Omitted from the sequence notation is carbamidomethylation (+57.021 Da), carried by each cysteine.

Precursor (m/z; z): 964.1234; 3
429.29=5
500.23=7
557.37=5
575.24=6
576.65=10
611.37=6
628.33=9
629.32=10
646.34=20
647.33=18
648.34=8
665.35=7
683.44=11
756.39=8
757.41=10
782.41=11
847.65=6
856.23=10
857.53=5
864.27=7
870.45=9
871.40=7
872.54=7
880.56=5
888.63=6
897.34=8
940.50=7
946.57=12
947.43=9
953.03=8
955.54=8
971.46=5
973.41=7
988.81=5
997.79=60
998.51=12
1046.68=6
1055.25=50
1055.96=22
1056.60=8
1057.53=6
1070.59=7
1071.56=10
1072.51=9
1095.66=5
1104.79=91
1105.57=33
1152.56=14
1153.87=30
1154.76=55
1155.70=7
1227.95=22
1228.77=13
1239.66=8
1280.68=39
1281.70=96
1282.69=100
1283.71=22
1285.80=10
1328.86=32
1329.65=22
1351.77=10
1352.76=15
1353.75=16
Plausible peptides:
#1 YASDFVVDPWGLETASPN(deam)DVHLQSNK (possible, 55%)
#2 YASDFVVDPWGLETASPNDVHLQSN(deam)K (unlikely, 15%)
#3 YASDFVVDPWGLETASPNDVHLQ(deam)SNK (unlikely, 10%)
#4 another sequence or form (unlikely, 20%)
The doubt is over which residue is modified.
Assigned peaks, assuming the first:
429.29=5 "?"
500.23=7 "?"
557.37=5 "?"
575.24=6 "?"
576.65=10 "?"
611.37=6 "?"
628.33=9 "?"
629.32=10 "?"
646.34=20 "?"
647.33=18 "?"
648.34=8 "?"
665.35=7 "?"
683.44=11 "b6"
756.39=8 "?"
757.41=10 "?"
782.41=11 "b7"
847.65=6 "?"
856.23=10 "y16++"
857.53=5 "?"
864.27=7 "?"
870.45=9 "?"
871.40=7 "?"
872.54=7 "?"
880.56=5 "?"
888.63=6 "?"
897.34=8 "b8"
940.50=7 "y8"
946.57=12 "?"
947.43=9 "?"
953.03=8 "?"
955.54=8 "?"
971.46=5 "?"
973.41=7 "?"
988.81=5 "?"
997.79=60 "y18++"
998.51=12 "?"
1046.68=6 "?"
1055.25=50 "y19++"
1055.96=22 "?"
1056.60=8 "?"
1057.53=6 "?"
1070.59=7 "?"
1071.56=10 "?"
1072.51=9 "?"
1095.66=5 "y20-H2O++"
1104.79=91 "y20++"
1105.57=33 "?"
1152.56=14 "y10"
1153.87=30 "y21++"
1154.76=55 "?"
1155.70=7 "?"
1227.95=22 "y22++"
1228.77=13 "?"
1239.66=8 "y11"
1280.68=39 "?"
1281.70=96 "?"
1282.69=100 "?"
1283.71=22 "?"
1285.80=10 "?"
1328.86=32 "y24++"
1329.65=22 "?"
1351.77=10 "?"
1352.76=15 "?"
1353.75=16 "?"

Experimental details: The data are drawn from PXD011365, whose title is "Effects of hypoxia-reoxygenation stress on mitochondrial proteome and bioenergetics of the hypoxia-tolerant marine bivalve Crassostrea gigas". Sampled organism(s): Magallana gigas. Proteins were digested with trypsin. Low-resolution MS/MS; allow 0.5 m/z on fragment masses.